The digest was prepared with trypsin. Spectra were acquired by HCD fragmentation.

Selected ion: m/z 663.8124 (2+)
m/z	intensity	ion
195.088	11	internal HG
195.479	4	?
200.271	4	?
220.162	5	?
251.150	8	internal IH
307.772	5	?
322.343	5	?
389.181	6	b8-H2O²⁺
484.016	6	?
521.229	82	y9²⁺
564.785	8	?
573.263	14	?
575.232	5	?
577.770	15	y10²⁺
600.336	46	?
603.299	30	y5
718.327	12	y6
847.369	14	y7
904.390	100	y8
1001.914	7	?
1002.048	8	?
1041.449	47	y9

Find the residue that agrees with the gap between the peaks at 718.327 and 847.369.
Gap: 129.042 | Match: glutamate (E) | Residue mass: 129.043

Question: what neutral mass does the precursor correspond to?
It comes to 1325.610 Da, via (m/z − 1.00728) × 2.

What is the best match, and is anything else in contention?
1. TAIHGEDANWGR [99%]